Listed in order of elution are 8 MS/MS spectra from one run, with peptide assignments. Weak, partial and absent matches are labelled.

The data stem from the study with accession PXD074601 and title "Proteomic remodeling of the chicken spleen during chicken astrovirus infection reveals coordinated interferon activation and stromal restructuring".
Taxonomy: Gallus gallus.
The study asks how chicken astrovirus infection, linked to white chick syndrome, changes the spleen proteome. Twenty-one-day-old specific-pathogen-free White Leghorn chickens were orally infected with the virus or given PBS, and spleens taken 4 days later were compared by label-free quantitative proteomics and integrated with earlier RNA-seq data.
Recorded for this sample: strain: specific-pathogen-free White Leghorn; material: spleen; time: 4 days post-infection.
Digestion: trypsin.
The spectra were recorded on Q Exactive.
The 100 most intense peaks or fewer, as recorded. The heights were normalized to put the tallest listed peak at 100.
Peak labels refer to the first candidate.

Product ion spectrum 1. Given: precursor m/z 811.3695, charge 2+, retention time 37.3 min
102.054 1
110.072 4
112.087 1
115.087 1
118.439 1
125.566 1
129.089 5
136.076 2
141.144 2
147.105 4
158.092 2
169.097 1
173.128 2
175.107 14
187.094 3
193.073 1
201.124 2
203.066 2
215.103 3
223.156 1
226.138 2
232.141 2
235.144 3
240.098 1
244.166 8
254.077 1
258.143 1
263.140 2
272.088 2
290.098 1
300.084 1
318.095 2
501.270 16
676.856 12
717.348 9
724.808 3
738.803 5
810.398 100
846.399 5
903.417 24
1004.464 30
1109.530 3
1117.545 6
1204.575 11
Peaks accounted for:
169.097 b2
290.098 a3
300.084 b3-H2O
318.095 b3
1004.464 y9
Best candidate: APC(+45.99)LGQNADVQKTDN at M+2
Confidence: 25%

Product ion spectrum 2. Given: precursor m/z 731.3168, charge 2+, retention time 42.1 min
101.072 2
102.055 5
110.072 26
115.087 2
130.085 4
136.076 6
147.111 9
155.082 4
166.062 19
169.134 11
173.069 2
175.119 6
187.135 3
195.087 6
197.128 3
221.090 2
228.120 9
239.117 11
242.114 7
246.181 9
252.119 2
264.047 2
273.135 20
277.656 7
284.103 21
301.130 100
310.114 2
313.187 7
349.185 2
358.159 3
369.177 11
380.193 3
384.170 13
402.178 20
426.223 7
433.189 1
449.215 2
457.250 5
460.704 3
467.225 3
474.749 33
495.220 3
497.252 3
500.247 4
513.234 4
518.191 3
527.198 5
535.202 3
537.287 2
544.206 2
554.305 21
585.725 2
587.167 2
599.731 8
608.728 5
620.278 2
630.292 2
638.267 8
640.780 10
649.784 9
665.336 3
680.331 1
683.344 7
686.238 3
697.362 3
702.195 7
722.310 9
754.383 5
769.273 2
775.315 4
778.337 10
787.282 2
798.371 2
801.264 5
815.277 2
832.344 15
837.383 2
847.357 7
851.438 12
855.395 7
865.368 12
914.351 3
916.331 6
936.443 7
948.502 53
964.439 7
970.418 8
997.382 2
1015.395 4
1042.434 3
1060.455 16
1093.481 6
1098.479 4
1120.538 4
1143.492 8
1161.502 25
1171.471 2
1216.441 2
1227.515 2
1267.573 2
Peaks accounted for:
102.055 imm(E)
110.072 imm(H)
130.085 y1-NH3
136.076 imm(Y)
147.111 y1
195.087 int(GH)
246.181 y2
264.047 int(NC(+45.99))
273.135 a2
301.130 b2
310.114 int(N(+0.98)GH)
384.170 b3-H2O
402.178 b3
460.704 b8-H2O^2
467.225 int(HTIN(+0.98))
497.252 b4-H2O
535.202 b9-H2O^2
544.206 b9^2
608.728 b10^2
630.292 b5
638.267 y5
640.780 y11-H2O^2
649.784 y11^2
722.310 prec-H2O^2
775.315 y6
832.344 y7
1060.455 y9
1143.492 y10-H2O
1161.502 y10
1216.441 b10
Best candidate: YHTIN(+0.98)GHNC(+45.99)EVK
Confidence: 99%
Mass error: +0.9 ppm | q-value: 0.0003

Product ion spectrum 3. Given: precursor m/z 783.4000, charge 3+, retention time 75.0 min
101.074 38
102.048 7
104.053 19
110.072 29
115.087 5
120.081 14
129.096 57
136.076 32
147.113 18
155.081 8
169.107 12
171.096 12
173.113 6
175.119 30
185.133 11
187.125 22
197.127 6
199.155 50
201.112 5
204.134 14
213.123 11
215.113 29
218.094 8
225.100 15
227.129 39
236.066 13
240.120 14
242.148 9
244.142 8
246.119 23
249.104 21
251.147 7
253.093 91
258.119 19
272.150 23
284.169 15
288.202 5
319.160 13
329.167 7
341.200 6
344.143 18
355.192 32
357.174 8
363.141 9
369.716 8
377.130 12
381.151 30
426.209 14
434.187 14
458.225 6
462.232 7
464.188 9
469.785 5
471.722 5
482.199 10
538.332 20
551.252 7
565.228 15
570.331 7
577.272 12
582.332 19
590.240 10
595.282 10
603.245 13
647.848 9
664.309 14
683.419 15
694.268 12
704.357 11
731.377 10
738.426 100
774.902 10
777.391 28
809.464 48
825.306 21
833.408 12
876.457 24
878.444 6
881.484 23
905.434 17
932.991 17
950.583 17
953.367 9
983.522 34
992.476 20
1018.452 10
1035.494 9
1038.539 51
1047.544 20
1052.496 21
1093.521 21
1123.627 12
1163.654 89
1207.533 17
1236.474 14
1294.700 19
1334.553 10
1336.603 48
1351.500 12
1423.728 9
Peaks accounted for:
104.053 imm(M)
110.072 imm(H)
175.119 y1
225.100 a2
242.148 int(IQ)
253.093 b2
363.141 b3-H2O
369.716 y7^2
381.151 b3
458.225 int(SIQE)
462.232 b8^2
464.188 b4-H2O
482.199 b4
570.331 y5
577.272 b5-H2O
582.332 y11^2
595.282 b5
647.848 y12^2
664.309 b6-H2O
738.426 y7
777.391 b7-H2O
809.464 y8
876.457 y16^2
905.434 b8-H2O
932.991 y17^2
983.522 y18^2
1038.539 y19-H2O^2
1047.544 y19^2
1052.496 b9
1163.654 y11
1294.700 y12
1423.728 y13
Best candidate: DHQTISIQEMPEKAPAGQLPR at M+2
Confidence: 99%
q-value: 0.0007

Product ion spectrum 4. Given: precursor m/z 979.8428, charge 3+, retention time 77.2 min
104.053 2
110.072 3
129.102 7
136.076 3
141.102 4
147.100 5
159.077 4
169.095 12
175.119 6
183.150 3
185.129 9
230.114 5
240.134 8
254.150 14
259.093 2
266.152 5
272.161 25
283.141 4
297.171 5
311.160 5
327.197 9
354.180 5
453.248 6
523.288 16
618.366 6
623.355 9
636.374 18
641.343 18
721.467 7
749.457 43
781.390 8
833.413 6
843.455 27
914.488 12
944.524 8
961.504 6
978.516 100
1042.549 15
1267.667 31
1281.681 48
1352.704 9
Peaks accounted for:
104.053 imm(M)
129.102 y1-H2O
159.077 int(AS)
185.129 b2
230.114 int(SAA)
240.134 int(AAP)
254.150 b3-H2O
259.093 int(EE)
272.161 b3
283.141 int(PAGG)
453.248 int(PAGGAV)
641.343 y14^2
843.455 y8
914.488 y9
1042.549 y11
1267.667 y30^2
1281.681 y14
1352.704 y15
Best candidate: LASMPAGGAVAVSTGGVSAAPAAGAAPAAAEEKK at M+1
Confidence: 60%

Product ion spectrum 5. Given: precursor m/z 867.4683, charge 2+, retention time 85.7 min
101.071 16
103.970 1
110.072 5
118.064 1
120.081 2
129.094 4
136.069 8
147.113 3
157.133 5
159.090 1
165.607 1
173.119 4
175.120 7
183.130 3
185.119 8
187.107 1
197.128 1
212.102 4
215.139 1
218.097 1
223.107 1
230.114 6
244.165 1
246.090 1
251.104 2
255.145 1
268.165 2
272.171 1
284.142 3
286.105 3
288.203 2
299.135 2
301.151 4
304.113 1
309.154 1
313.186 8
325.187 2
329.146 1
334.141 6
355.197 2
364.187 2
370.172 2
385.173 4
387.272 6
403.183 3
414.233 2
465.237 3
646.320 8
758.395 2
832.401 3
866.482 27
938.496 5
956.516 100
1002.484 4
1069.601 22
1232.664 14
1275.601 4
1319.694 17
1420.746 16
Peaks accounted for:
101.071 imm(Q)
157.133 a2
175.120 y1
212.102 int(QT-H2O)
223.107 int(SY-CO)
230.114 int(QT)
251.104 int(SY)
288.203 y2
301.151 int(AQT)
313.186 b3
364.187 int(SYI)
387.272 y3
414.233 b4
465.237 int(TSYI)
646.320 b6-H2O
956.516 y8
1069.601 y9
1232.664 y10
1319.694 y11
1420.746 y12
Best candidate: IAQTSYIPTQQDVLR at M+1
Confidence: 99%
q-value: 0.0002

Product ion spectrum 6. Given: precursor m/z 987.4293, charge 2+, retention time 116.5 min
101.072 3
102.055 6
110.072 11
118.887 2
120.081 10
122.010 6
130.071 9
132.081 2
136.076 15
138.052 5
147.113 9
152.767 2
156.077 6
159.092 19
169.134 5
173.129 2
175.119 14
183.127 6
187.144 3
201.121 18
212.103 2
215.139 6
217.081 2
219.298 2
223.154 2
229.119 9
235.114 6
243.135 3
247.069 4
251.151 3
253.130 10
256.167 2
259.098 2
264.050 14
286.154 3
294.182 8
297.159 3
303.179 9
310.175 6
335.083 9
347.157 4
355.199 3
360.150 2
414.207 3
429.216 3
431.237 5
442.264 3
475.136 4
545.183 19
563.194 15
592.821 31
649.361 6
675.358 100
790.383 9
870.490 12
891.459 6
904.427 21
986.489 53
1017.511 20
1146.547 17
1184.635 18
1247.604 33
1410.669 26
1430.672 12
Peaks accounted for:
101.072 imm(Q)
102.055 a1
120.081 imm(F)
136.076 imm(Y)
175.119 y1
201.121 a2
215.139 int(EL-CO)
229.119 b2
243.135 int(EL)
264.050 int(C(+45.99)N)
286.154 y2-NH3
303.179 y2
335.083 int(C(+45.99)NA)
414.207 y3-NH3
431.237 y3
475.136 b4-NH3
545.183 b5-H2O
563.194 b5
675.358 y5
790.383 y6
904.427 y7
1017.511 y8
1146.547 y9
1247.604 y10
1410.669 y11
Best candidate: EVC(+45.99)NAYTELNDPFQQR at M+1
Confidence: 99%
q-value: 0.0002

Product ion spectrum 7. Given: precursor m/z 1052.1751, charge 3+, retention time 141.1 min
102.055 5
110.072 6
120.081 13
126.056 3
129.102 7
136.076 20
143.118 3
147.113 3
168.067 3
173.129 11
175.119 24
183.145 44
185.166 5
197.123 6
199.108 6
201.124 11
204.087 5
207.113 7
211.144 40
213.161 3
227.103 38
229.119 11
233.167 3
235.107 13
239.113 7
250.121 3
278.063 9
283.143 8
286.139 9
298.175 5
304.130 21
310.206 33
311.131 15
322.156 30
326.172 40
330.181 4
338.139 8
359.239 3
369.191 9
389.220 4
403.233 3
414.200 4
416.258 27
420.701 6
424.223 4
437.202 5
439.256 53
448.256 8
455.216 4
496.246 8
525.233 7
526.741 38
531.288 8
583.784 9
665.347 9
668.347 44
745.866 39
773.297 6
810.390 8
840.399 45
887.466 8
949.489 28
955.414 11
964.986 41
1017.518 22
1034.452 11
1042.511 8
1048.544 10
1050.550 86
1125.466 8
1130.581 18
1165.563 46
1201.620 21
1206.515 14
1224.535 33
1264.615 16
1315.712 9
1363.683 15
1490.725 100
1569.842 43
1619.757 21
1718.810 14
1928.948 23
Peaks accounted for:
102.055 imm(E)
110.072 imm(H)
136.076 imm(Y)
173.129 int(SI-CO)
175.119 y1
185.166 int(LV-CO)
199.108 int(EP-CO)
201.124 int(SI)
207.113 a2
211.144 int(PI)
213.161 int(LV)
227.103 int(EP)
229.119 int(VE)
235.107 b2
278.063 int(C(+45.99)Q)
286.139 int(N(+0.98)GL)
304.130 b3-H2O
326.172 int(VEP)
414.200 int(QN(+0.98)GL)
416.258 y3
420.701 y7^2
439.256 int(PIVE)
455.216 int(VEPE)
526.741 y9^2
531.288 y4
665.347 int(PIVEPE)
668.347 y5
745.866 y13^2
810.390 y14^2
840.399 y7
955.414 y8
964.986 y17^2
1034.452 y9-H2O
1125.466 b10
1165.563 y10
1206.515 b11-H2O
1224.535 b11
1264.615 y11
1490.725 y13
1619.757 y14
1718.810 y15
1928.948 y17
Best candidate: YASIC(+45.99)QQN(+0.98)GLVPIVEPEVLPDGDHDLQR at M+2
Confidence: 80%
Runners-up: YASIC(+45.99)Q(+0.98)QNGLVPIVEPEVLPDGDHDLQR at M+2 5%; YASIC(+45.99)QQ(+0.98)NGLVPIVEPEVLPDGDHDLQR at M+2 5%

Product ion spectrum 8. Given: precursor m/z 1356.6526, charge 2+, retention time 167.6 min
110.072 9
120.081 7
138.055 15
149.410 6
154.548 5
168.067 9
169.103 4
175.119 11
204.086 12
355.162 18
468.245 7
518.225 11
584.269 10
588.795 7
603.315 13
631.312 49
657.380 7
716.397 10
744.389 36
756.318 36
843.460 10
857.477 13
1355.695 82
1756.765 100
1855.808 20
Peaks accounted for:
120.081 imm(F)
175.119 y1
355.162 int(PAGE)
468.245 b5
518.225 int(PAGEY)
584.269 y4
603.315 a6
631.312 b6
716.397 a7
744.389 b7
756.318 y6
857.477 b8
1756.765 y15
Best candidate: LPAGEYIIVPSTFEPNLN(+0.98)GDFC(+45.99)LR
Confidence: 85%
Mass error: -2.5 ppm